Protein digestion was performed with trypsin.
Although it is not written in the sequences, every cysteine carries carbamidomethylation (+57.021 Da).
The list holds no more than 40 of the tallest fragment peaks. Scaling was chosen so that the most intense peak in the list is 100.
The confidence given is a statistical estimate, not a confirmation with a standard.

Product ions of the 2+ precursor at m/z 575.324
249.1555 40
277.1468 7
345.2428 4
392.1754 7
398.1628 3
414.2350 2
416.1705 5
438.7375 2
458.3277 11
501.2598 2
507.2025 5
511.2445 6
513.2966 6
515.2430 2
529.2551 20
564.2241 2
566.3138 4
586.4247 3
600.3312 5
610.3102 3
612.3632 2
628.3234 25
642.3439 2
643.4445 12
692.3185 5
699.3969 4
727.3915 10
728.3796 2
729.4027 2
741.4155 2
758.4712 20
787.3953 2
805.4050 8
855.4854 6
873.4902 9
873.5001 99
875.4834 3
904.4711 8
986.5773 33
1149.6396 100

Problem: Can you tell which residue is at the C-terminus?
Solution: K, lysine.

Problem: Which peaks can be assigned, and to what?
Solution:
* 345.2428 = y3
* 458.3277 = y4
* 586.4247 = y5
* 643.4445 = y6
* 758.4712 = y7
* 873.5001 = y8
* 986.5773 = y9
* 277.1468 = b2
* 392.1754 = b3
* 507.2025 = b4
* 564.2241 = b5
* 692.3185 = b6
* 805.4050 = b7
* 904.4711 = b8
* 855.4854 = y8-H2O
* 787.3953 = b7-H2O
* 249.1555 = a2
* 566.3138 = prec-H2O++
* 1149.6396 = prec
* 416.1705 = int. DDGK

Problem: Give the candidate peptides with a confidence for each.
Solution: {"YIDDGKLVVK": 0.99}

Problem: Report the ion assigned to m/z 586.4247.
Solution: Ion y5 is the peak at m/z 586.4247: the last 5 residues (KLVVK), charge 1+.

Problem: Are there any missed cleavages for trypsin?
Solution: 1 (after K6).

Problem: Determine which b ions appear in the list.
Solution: b2, b3, b4, b5, b6, b7 and b8.